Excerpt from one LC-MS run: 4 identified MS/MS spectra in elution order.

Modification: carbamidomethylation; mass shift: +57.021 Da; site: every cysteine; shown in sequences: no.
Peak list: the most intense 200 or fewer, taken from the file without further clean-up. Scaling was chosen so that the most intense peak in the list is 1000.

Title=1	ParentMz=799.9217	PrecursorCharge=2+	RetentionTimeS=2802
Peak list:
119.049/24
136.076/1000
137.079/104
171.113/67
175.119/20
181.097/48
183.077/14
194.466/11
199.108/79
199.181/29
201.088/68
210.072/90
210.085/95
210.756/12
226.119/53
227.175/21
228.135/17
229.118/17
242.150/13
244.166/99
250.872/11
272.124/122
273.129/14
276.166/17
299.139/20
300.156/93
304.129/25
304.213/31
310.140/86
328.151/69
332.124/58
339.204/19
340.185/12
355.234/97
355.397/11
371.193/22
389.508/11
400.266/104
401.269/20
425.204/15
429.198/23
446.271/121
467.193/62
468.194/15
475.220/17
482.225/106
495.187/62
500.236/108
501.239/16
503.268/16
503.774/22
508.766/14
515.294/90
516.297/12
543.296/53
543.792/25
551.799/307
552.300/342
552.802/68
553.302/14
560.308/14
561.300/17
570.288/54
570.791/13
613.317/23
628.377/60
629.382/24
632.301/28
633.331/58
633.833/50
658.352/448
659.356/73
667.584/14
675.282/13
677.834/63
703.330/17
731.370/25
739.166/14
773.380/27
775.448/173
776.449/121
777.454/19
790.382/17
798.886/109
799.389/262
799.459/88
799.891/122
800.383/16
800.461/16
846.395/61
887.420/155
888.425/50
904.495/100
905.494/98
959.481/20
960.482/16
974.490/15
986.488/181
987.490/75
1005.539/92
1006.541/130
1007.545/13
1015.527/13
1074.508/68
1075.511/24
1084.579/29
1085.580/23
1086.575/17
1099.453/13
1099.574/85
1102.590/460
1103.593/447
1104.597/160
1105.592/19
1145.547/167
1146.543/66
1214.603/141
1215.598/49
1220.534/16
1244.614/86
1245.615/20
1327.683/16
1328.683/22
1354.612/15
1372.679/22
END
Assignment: LLQVADLDVEEAQR
Probability correct: 0.90
Theoretical neutral mass: 1597.8312 Da
Share of listed intensity explained: 9%
Bonds covered: 9 of 13
Protein's organism: Synechocystis sp.
Neutral mass: 1597.829 Da
Assigned peaks:
y1 +R	175.119
y5	632.301
y6 +V	731.370
y7 +D	846.395
y8 +L	959.481
y9 +D	1074.508
y10 +A	1145.547
y11 +V	1244.614
y12 +Q	1372.679
b2 +LL	227.175
b3 +Q	355.234
y12-H2O++	677.834
a2	199.181
y8 isotope	960.482
y9 isotope	1075.511
y10 isotope	1146.543
y11 isotope	1245.615

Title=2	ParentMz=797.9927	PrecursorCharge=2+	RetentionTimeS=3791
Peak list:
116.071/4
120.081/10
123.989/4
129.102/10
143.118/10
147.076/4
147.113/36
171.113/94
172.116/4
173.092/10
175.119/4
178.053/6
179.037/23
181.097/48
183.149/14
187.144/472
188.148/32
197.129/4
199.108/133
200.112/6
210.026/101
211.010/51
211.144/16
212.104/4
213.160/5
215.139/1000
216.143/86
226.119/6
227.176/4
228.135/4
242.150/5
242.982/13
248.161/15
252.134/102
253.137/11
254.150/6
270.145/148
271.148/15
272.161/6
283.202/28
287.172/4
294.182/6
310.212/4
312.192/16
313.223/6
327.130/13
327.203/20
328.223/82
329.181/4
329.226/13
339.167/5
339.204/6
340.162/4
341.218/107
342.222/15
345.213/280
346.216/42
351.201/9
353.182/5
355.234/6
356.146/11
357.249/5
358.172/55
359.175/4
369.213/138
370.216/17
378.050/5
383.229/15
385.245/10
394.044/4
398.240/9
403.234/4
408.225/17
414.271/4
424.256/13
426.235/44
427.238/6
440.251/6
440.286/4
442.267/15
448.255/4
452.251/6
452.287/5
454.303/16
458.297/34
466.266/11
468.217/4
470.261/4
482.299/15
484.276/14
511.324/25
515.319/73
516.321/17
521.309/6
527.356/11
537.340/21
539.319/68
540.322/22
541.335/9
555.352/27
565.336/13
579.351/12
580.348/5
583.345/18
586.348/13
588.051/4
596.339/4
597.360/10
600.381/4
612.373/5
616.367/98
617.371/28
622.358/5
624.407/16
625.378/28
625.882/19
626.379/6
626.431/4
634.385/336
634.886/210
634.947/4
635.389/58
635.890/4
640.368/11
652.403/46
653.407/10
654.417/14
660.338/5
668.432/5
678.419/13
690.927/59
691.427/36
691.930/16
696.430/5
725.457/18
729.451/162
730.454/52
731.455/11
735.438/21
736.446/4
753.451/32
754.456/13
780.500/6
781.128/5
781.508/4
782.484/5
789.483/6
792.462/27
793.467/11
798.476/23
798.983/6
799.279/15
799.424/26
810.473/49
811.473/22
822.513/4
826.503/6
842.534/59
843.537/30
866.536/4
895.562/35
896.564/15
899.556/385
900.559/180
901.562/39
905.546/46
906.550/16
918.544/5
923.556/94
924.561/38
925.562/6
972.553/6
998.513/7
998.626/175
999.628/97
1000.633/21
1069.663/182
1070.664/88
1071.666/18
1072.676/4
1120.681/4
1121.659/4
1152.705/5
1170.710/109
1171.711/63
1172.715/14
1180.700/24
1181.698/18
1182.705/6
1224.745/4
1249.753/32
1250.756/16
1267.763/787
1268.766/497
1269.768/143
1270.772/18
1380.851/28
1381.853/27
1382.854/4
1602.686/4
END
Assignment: TLIPTAVGILTGLPTK
Probability correct: 0.99
Theoretical neutral mass: 1593.9705 Da
Share of listed intensity explained: 85%
Bonds covered: 14 of 15
Protein's organism: Synechocystis sp.
Neutral mass: 1593.971 Da
Assigned peaks:
y1 +K	147.113
y2 +T	248.161
y3 +P	345.213
y4 +L	458.297
y5 +G	515.319
y6 +T	616.367
y7 +L	729.451
y8 +I	842.534
y9 +G	899.556
y10 +V	998.626
y11 +A	1069.663
y12 +T	1170.710
y13 +P	1267.763
y13++	634.385
y14 +I	1380.851
y14++	690.927
b2 +TL	215.139
b3 +I	328.223
b6 +PTA	597.360
b7 +V	696.430
b8 +G	753.451
b9 +I	866.536
y1-H2O	129.102
y3-H2O	327.203
y4-H2O	440.286
y12-H2O	1152.705
y13-H2O	1249.753
y13-H2O++	625.378
b2-H2O	197.129
b3-H2O	310.212
b6-H2O	579.351
b7-H2O	678.419
b8-H2O	735.438
a2	187.144
a7	668.432
a8	725.457
p-NH3++	789.483
internal AV-CO	143.118
internal AV	171.113
internal TA	173.092
internal PT-H2O	181.097
internal IP-CO	183.149
internal PT	199.108
internal IP	211.144
internal LI	227.176
internal AVG	228.135
internal PTA-H2O	252.134
internal TAV-H2O	254.150
internal PTA	270.145
internal TAV	272.161
internal IPT-H2O	294.182
internal IPT	312.192
internal TAVG	329.181
internal AVGI	341.218
internal PTAV	369.213
internal IPTA	383.229
internal GILT	385.245
internal PTAVG	426.235
internal PTAVGI	539.319
internal AV isotope	172.116
a2 isotope	188.148
internal PT isotope	200.112
b2 isotope	216.143
internal PTA-H2O isotope	253.137
internal PTA isotope	271.148
b3 isotope	329.226
internal AVGI isotope	342.222
y3 isotope	346.216
internal PTAV isotope	370.216
internal PTAVG isotope	427.238
y5 isotope	516.321
internal PTAVGI isotope	540.322
y6 isotope	617.371
y13-H2O++ isotope	625.882
y13-H2O++ 2nd isotope	626.379
y13++ isotope	634.886
y13++ 2nd isotope	635.389
y13++ 3rd isotope	635.890
y14++ isotope	691.427
y14++ 2nd isotope	691.930
y7 isotope	730.454
y7 2nd isotope	731.455
b8-H2O isotope	736.446
b8 isotope	754.456
y8 isotope	843.537
y9 isotope	900.559
y9 2nd isotope	901.562
y10 isotope	999.628
y10 2nd isotope	1000.633
y11 isotope	1070.664
y11 2nd isotope	1071.666
y11 3rd isotope	1072.676
y12 isotope	1171.711
y12 2nd isotope	1172.715
y13-H2O isotope	1250.756
y13 isotope	1268.766
y13 2nd isotope	1269.768
y13 3rd isotope	1270.772
y14 isotope	1381.853
y14 2nd isotope	1382.854

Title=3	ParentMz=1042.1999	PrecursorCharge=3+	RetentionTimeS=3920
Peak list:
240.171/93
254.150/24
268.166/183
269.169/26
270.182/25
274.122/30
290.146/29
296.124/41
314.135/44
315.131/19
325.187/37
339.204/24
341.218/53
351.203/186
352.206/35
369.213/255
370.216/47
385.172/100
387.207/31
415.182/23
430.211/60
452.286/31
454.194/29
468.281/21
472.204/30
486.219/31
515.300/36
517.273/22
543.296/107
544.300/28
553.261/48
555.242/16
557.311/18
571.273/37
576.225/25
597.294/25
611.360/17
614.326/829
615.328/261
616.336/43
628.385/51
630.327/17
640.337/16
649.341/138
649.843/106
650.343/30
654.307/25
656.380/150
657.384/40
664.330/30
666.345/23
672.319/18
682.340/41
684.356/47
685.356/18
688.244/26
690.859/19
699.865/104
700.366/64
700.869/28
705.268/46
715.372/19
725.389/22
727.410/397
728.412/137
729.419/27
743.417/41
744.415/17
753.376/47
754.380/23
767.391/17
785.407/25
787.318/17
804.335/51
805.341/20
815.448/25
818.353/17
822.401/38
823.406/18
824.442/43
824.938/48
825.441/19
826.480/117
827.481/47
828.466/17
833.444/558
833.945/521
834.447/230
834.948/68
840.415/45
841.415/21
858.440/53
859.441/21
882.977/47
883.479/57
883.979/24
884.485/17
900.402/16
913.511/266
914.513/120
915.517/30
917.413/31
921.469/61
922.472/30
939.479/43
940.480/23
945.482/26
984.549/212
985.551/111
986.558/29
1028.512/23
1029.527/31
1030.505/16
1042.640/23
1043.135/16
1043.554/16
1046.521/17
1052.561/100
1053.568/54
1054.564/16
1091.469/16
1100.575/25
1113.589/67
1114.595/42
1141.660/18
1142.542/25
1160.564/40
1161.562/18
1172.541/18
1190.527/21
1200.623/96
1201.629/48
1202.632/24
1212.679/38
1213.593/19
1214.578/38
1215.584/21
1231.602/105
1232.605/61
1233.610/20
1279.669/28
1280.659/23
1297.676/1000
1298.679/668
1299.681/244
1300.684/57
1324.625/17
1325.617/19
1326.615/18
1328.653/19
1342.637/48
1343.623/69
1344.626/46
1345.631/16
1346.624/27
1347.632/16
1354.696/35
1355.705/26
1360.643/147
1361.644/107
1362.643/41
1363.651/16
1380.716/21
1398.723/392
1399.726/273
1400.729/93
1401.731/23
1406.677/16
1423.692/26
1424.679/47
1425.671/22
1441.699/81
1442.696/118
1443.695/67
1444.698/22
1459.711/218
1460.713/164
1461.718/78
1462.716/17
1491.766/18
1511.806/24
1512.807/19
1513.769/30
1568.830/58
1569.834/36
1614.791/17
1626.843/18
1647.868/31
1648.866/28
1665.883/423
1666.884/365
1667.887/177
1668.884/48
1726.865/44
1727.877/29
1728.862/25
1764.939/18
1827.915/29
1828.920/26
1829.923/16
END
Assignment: GVLCLLSDSTNAEVPGITPSEASVIPNLDR
Probability correct: 0.99
Theoretical neutral mass: 3123.5758 Da
Share of listed intensity explained: 84%
Bonds covered: 24 of 29
Protein's organism: Synechocystis sp.
Neutral mass: 3123.578 Da
Assigned peaks:
y2 +DR	290.146
y4 +NL	517.273
y5 +P	614.326
y6 +I	727.410
y7 +V	826.480
y8 +S	913.511
y9 +A	984.549
y10 +E	1113.589
y11 +S	1200.623
y12 +P	1297.676
y12++	649.341
y13 +T	1398.723
y13++	699.865
y14 +I	1511.806
y15 +G	1568.830
y16 +P	1665.883
y16++	833.444
y17 +V	1764.939
y17++	882.977
b3 +GVL	270.182
b4 +C	430.211
b5 +L	543.296
b6 +L	656.380
b7 +S	743.417
b8 +D	858.440
b10 +ST	1046.521
b11 +N	1160.564
b12 +A	1231.602
b13 +E	1360.643
b14 +V	1459.711
b17 +PGI	1726.865
b18 +T	1827.915
y5-NH3	597.294
y12-H2O	1279.669
y12-H2O++	640.337
y13-H2O	1380.716
y13-H2O++	690.859
y16-H2O	1647.868
y16-H2O++	824.442
y16-NH3++	824.938
b10-H2O	1028.512
b11-H2O	1142.542
b12-H2O	1213.593
b12-NH3	1214.578
b13-H2O	1342.637
b13-NH3	1343.623
b14-H2O	1441.699
b14-NH3	1442.696
a5	515.300
a6	628.385
internal VPG	254.150
internal PGI	268.166
internal LC	274.122
internal PSE-H2O	296.124
internal PSE	314.135
internal NAE	315.131
internal IPN	325.187
internal PGIT	369.213
internal PSEA	385.172
internal LCL	387.207
internal TPSE	415.182
internal PSEAS	472.204
internal PSEASV	571.273
internal PGI isotope	269.169
internal PGIT isotope	370.216
b5 isotope	544.300
y5 isotope	615.328
y5 2nd isotope	616.336
y12++ isotope	649.843
y12++ 2nd isotope	650.343
b6 isotope	657.384
y13++ isotope	700.366
y13++ 2nd isotope	700.869
y6 isotope	728.412
y6 2nd isotope	729.419
b7 isotope	744.415
y16-NH3++ isotope	825.441
y7 isotope	827.481
y16++ isotope	833.945
y16++ 2nd isotope	834.447
y16++ 3rd isotope	834.948
b8 isotope	859.441
y17++ isotope	883.479
y17++ 2nd isotope	883.979
y17++ 3rd isotope	884.485
y8 isotope	914.513
y8 2nd isotope	915.517
y9 isotope	985.551
y9 2nd isotope	986.558
y10 isotope	1114.595
b11 isotope	1161.562
y11 isotope	1201.629
y11 2nd isotope	1202.632
b12-NH3 isotope	1215.584
b12 isotope	1232.605
b12 2nd isotope	1233.610
y12 isotope	1298.679
y12 2nd isotope	1299.681
y12 3rd isotope	1300.684
b13-NH3 isotope	1344.626
b13-NH3 2nd isotope	1345.631
b13 isotope	1361.644
b13 2nd isotope	1362.643
b13 3rd isotope	1363.651
y13 isotope	1399.726
y13 2nd isotope	1400.729
y13 3rd isotope	1401.731
b14-NH3 isotope	1443.695
b14-NH3 2nd isotope	1444.698
b14 isotope	1460.713
b14 2nd isotope	1461.718
b14 3rd isotope	1462.716
y14 isotope	1512.807
y15 isotope	1569.834
y16-H2O isotope	1648.866
y16 isotope	1666.884
y16 2nd isotope	1667.887
y16 3rd isotope	1668.884
b17 isotope	1727.877
b18 isotope	1828.920
b18 2nd isotope	1829.923

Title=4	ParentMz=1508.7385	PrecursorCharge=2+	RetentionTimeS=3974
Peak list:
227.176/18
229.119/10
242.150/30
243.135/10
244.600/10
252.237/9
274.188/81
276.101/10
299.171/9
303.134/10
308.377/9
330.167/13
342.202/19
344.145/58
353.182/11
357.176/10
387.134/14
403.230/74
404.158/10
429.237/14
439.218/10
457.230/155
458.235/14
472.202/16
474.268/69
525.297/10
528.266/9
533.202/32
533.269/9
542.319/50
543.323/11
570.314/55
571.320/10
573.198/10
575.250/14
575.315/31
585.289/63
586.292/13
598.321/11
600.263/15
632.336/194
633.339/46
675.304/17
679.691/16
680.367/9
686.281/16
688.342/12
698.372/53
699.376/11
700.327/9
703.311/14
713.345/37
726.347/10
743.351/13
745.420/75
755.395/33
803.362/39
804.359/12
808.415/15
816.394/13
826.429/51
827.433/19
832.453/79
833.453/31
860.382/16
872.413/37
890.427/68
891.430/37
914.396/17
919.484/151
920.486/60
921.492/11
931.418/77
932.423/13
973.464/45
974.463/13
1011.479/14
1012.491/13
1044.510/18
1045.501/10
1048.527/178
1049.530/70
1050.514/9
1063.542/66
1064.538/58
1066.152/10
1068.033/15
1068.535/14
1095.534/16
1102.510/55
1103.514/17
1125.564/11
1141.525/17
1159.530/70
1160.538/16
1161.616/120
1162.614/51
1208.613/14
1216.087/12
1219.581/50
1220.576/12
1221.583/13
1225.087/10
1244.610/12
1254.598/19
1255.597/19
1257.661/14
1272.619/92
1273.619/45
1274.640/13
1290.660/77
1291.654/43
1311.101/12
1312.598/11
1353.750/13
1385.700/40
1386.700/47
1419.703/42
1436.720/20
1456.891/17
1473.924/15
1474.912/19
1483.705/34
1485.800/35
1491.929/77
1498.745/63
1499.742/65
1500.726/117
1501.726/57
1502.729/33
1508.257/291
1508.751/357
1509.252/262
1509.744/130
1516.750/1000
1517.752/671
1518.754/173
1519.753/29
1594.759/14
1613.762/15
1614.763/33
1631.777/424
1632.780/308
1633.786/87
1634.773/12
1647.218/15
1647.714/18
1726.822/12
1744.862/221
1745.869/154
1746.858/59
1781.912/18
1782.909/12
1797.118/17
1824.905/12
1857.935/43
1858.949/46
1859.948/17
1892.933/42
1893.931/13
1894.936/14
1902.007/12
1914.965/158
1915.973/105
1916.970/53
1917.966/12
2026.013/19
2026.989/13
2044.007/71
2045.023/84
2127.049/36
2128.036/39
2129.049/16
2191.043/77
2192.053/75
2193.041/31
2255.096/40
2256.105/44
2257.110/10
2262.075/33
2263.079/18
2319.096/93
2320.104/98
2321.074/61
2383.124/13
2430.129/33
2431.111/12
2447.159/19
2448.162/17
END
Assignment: LLDDIQGAM(ox)EGLLDPEEIESSLGTAEVR
Probability correct: 0.99
Theoretical neutral mass: 3015.4594 Da
Share of listed intensity explained: 75%
Bonds covered: 25 of 27
Protein's organism: Synechocystis sp.
Neutral mass: 3015.462 Da
Assigned peaks:
y2 +VR	274.188
y3 +E	403.230
y4 +A	474.268
y5 +T	575.315
y6 +G	632.336
y7 +L	745.420
y8 +S	832.453
y9 +S	919.484
y10 +E	1048.527
y11 +I	1161.616
y12 +E	1290.660
y13 +E	1419.703
y14 +P	1516.750
y15 +D	1631.777
y15++	816.394
y16 +L	1744.862
y17 +L	1857.935
y18 +G	1914.965
y19 +E	2044.007
y20 +M(ox)	2191.043
y21 +A	2262.075
y22 +G	2319.096
y23 +Q	2447.159
b2 +LL	227.176
b3 +D	342.202
b4 +D	457.230
b5 +I	570.314
b6 +Q	698.372
b7 +G	755.395
b8 +A	826.429
b9 +M(ox)	973.464
b10 +E	1102.510
b11 +G	1159.530
b12 +L	1272.619
b13 +L	1385.700
b14 +D	1500.726
b16 +PE	1726.822
y14-H2O	1498.745
y15-H2O	1613.762
y15-NH3	1614.763
y19-H2O	2026.013
y19-NH3	2026.989
y20-CH4SO	2127.049
y22-CH4SO	2255.096
y23-NH3	2430.129
b4-H2O	439.218
b6-H2O	680.367
b8-H2O	808.415
b11-CH4SO	1095.534
b11-H2O	1141.525
b12-CH4SO	1208.613
b12-H2O	1254.598
b14-CH4SO	1436.720
b14-NH3	1483.705
a4	429.237
a5	542.319
p-H2O++	1499.742
internal LD	229.119
internal IQ	242.150
internal EI	243.135
internal GAM(ox)	276.101
internal IQG	299.171
internal IES	330.167
internal LDD	344.145
internal DIQ	357.176
internal QGAM(ox)	404.158
internal DDIQ	472.202
b4 isotope	458.235
a5 isotope	543.323
b5 isotope	571.320
y6 isotope	633.339
b6 isotope	699.376
b8 isotope	827.433
y8 isotope	833.453
y9 isotope	920.486
y9 2nd isotope	921.492
b9 isotope	974.463
y10 isotope	1049.530
b10 isotope	1103.514
b11 isotope	1160.538
y11 isotope	1162.614
b12-H2O isotope	1255.597
b12 isotope	1273.619
y12 isotope	1291.654
b13 isotope	1386.700
b14 isotope	1501.726
b14 2nd isotope	1502.729
y14 isotope	1517.752
y14 2nd isotope	1518.754
y14 3rd isotope	1519.753
y15 isotope	1632.780
y15 2nd isotope	1633.786
y16 isotope	1745.869
y16 2nd isotope	1746.858
y17 isotope	1858.949
y17 2nd isotope	1859.948
y18 isotope	1915.973
y18 2nd isotope	1916.970
y18 3rd isotope	1917.966
y19 isotope	2045.023
y20-CH4SO isotope	2128.036
y20-CH4SO 2nd isotope	2129.049
y20 isotope	2192.053
y20 2nd isotope	2193.041
y22-CH4SO isotope	2256.105
y22-CH4SO 2nd isotope	2257.110
y21 isotope	2263.079
y22 isotope	2320.104
y23 isotope	2448.162

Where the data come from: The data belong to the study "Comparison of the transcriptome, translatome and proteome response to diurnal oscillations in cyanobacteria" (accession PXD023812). The sample analysed here came from Synechocystis sp. PCC 6803 substr. GT-I. The study asks why oscillating transcription under day-night cycles does not translate into oscillating protein levels in cyanobacteria. Synechocystis sp. PCC 6803 was grown in a turbidostat photobioreactor under an artificial sinusoidal day-night light regime and sampled at five diurnal time points in duplicate. The runs are the shotgun proteomics layer of a transcriptome, translatome and proteome comparison. Sample conditions: strain: PCC 6803 substrain GT-I; material: cells; medium: BG-11; setting: turbidostat photobioreactor, artificial day-night light regime, 7% CO2. The proteins underwent trypsin digestion. Tandem mass spectra were obtained on Q Exactive HF by means of HCD fragmentation.